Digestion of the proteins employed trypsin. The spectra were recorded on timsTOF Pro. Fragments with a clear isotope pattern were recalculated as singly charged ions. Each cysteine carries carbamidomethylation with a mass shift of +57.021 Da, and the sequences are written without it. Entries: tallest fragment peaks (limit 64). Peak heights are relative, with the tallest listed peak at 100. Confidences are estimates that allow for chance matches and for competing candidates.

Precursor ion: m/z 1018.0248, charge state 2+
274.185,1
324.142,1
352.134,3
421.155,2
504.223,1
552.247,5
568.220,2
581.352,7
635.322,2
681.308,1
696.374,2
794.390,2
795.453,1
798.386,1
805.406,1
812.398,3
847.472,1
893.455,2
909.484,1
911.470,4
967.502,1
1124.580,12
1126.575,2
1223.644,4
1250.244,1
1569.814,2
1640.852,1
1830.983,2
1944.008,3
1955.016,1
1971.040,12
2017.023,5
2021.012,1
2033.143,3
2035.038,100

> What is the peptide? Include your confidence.
M(ox)GFLSFLVSQNVDGLHVR, near certain

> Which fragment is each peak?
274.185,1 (y2)
324.142,1 (a3)
352.134,3 (b3)
421.155,2 (unassigned)
504.223,1 (unassigned)
552.247,5 (b5)
568.220,2 (unassigned)
581.352,7 (y5)
635.322,2 (b6-CH4SO)
681.308,1 (b6-H2O)
696.374,2 (y6)
794.390,2 (b7-H2O)
795.453,1 (y7)
798.386,1 (unassigned)
805.406,1 (unassigned)
812.398,3 (b7)
847.472,1 (b8-CH4SO)
893.455,2 (b8-H2O)
909.484,1 (y8)
911.470,4 (b8)
967.502,1 (unassigned)
1124.580,12 (y10)
1126.575,2 (b10)
1223.644,4 (y11)
1250.244,1 (unassigned)
1569.814,2 (unassigned)
1640.852,1 (unassigned)
1830.983,2 (y16)
1944.008,3 (unassigned)
1955.016,1 (unassigned)
1971.040,12 (unassigned)
2017.023,5 (unassigned)
2021.012,1 (unassigned)
2033.143,3 (unassigned)
2035.038,100 (p)

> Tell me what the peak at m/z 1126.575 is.
That's b10 at m/z 1126.575, in other words the first 10 residues (MGFLSFLVSQ), charge 1+.